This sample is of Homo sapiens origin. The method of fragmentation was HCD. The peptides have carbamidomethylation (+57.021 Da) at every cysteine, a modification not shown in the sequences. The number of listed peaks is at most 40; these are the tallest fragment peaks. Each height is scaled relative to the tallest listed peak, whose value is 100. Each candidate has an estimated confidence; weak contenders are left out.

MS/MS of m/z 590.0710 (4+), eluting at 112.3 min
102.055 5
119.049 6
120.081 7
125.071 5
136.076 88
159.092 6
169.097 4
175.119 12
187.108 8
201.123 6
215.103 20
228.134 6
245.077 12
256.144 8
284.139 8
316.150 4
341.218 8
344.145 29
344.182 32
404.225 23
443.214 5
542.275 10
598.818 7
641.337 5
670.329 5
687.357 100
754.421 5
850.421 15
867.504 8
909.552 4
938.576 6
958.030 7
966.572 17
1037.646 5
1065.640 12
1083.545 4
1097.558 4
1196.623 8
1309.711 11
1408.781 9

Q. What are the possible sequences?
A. VDEVGGEALGRLLVVYPWTQR (confident)

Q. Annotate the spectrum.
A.
ion	m/z
y5	687.357
immonium Y	136.076
y5++	344.182
b3	344.145
y3	404.225
b2	215.103
y6	850.421
y1	175.119
int. DE	245.077
b13	1309.711
b11++	542.275
b14	1408.781
a2	187.108
b12	1196.623
int. PW-CO	256.144
int. PW	284.139
y17++	958.030
b12++	598.818
immonium W	159.092
b4	443.214
immonium E	102.055
b15++	754.421
y5-NH3	670.329
b11	1083.545
a3	316.150

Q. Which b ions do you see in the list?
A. b2, b3, b4, b11, b12, b13, b14 and b15.

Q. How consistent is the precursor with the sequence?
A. The computed m/z is 590.0708; the error is therefore +0.4 ppm.

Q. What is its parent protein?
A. Hemoglobin subunit beta (HBB, P68871), residues 21 to 41.